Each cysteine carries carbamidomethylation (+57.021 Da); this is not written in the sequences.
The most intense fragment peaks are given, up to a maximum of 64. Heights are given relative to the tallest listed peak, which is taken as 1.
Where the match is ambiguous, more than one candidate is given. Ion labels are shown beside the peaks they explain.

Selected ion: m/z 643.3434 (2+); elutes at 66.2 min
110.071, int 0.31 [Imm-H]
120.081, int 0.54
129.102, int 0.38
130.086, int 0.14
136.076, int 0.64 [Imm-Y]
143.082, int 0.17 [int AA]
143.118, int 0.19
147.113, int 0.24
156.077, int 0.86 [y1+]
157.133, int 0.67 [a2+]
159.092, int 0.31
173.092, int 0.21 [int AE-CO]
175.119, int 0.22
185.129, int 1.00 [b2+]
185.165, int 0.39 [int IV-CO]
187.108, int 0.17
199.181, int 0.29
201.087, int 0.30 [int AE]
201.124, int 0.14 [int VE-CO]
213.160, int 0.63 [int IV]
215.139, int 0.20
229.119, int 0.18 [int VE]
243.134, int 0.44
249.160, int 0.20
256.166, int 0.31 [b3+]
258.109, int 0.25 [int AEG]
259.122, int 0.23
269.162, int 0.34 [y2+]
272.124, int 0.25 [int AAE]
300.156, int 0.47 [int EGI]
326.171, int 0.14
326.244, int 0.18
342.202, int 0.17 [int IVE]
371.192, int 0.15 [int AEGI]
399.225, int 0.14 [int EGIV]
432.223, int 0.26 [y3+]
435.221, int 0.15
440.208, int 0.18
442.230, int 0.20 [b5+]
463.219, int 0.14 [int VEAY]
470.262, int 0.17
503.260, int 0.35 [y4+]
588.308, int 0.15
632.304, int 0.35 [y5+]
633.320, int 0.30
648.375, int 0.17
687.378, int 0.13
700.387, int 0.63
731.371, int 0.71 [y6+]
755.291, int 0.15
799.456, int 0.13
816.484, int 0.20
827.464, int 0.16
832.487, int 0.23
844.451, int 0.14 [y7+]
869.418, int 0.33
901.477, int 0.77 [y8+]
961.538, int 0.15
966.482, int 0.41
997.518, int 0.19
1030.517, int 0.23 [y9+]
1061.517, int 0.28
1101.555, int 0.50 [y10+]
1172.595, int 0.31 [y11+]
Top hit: IAAEGIVEAYIH (high); alternatively IAAEGLVEAYIH (very low)
The I/L forms fit the peaks equally well.
Calculated mass: 1284.6714 Da | Mass error: +0.7 ppm | Matched intensity: 59% | Bonds covered: 11 of 11 | Observed mass: 1284.672 Da

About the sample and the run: The sample was digested using trypsin. What were the spectra measured on? Orbitrap Exploris 480.